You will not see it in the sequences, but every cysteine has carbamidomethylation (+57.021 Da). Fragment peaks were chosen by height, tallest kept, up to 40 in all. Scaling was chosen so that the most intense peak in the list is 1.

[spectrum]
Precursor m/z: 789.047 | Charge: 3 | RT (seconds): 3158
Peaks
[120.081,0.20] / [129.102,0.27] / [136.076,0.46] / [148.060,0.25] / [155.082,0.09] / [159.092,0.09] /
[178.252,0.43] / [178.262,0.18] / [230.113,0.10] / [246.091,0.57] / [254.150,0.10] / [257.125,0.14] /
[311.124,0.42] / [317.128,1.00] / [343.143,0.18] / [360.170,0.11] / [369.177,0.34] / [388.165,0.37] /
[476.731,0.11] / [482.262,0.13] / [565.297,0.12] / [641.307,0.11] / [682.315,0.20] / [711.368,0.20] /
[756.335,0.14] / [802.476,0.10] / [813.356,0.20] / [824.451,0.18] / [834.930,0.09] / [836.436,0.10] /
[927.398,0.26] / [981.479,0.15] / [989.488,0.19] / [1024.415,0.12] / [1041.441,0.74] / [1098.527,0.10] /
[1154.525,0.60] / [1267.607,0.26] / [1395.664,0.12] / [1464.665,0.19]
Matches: {"MNAAPGVDLTQLLNNMRSQYE": "99%"}
Molecular formula: C99H161N29O34S2
Calculated mass: 2364.1202 Da
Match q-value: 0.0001
Organism: Homo sapiens
Observed mass: 2364.119 Da
Order not fixed by the main ion series: M1-N2, P5-V7, L9-T10, R17-Q19
Annotation:
m/z 148.060: y1
m/z 311.124: y2
m/z 682.315: y5
m/z 813.356: y6
m/z 927.398: y7
m/z 1041.441: y8
m/z 1154.525: y9
m/z 1267.607: y10
m/z 1395.664: y11
m/z 989.488: y17++
m/z 246.091: b2
m/z 317.128: b3
m/z 388.165: b4
m/z 641.307: b7
m/z 756.335: b8
m/z 1098.527: b11
m/z 1024.415: y8-NH3
m/z 360.170: a4
m/z 155.082: int PG
m/z 230.113: int TQ
m/z 254.150: int PGV
m/z 257.125: int NAA
m/z 369.177: int PGVD
m/z 482.262: int PGVDL
m/z 136.076: Y immonium

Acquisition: Organism: Homo sapiens. Sample details: material: cell lysate affinity pull-down; extract: anti-HA pull-down. Digest: Glu-C. Fragmentation: HCD; instrument: Orbitrap Fusion Lumos.